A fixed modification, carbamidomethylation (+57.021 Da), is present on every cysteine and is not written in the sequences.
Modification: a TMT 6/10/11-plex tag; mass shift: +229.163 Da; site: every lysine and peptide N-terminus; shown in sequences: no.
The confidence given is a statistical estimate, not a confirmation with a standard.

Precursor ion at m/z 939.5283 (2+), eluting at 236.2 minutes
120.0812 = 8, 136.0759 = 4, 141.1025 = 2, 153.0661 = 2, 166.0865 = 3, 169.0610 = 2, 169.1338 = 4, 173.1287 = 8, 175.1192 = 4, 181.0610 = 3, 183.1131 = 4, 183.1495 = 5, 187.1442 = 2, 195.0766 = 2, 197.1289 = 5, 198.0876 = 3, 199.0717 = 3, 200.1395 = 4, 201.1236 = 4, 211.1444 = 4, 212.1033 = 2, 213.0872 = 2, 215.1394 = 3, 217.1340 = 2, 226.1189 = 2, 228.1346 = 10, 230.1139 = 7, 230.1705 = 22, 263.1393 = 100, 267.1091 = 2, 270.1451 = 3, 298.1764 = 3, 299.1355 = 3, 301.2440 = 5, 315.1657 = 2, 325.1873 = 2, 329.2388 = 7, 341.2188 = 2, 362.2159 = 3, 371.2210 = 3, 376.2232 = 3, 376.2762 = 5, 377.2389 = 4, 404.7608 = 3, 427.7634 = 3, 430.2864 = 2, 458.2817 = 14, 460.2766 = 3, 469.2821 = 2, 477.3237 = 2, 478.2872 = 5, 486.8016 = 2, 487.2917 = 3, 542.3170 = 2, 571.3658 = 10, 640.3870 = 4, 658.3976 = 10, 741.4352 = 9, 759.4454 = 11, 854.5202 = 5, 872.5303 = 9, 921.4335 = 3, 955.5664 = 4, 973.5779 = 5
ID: VELSTLTQSSINLPF (prob. 99%)
Chemical formula: C82[13C]4H141N18[15N]O27 | Explained intensity: 76% | Protein: Chaperone protein dnaK (dnaK, Q4G366) | Observed mass: 1877.042 Da | Order not fixed by the main ion series: Q8-N12
Assignments: [(166.09, "y1"), (263.14, "y2"), (376.22, "y3"), (329.24, "b1"), (458.28, "b2"), (571.37, "b3"), (658.40, "b4"), (759.45, "b5"), (872.53, "b6"), (973.58, "b7"), (640.39, "b4-H2O"), (741.44, "b5-H2O"), (854.52, "b6-H2O"), (955.57, "b7-H2O"), (301.24, "a1"), (430.29, "a2"), (173.13, "internal LS-CO"), (183.11, "internal LS-H2O"), (183.15, "internal LP-CO"), (187.14, "internal TL-CO"), (197.13, "internal TL-H2O"), (200.14, "internal IN-CO"), (201.12, "internal LS"), (211.14, "internal LP"), (212.10, "internal TQ-H2O"), (215.14, "internal TL"), (228.13, "internal IN"), (230.11, "internal TQ"), (315.17, "internal SIN"), (325.19, "internal NLP"), (341.22, "internal INL"), (120.08, "immonium F"), (230.17, "cleaved tag")]

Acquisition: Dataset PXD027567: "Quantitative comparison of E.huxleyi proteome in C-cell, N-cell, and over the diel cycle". The material is from Emiliania huxleyi. Cells sonicated in SDS buffer, FASP/on-filter tryptic digest, TMT labelling, C18 desalting; nanoLC (EASY-nLC 1000, C18, 4 h gradient) on Q Exactive HF. The digest was prepared with trypsin. How were the spectra acquired? On Q Exactive HF, using HCD.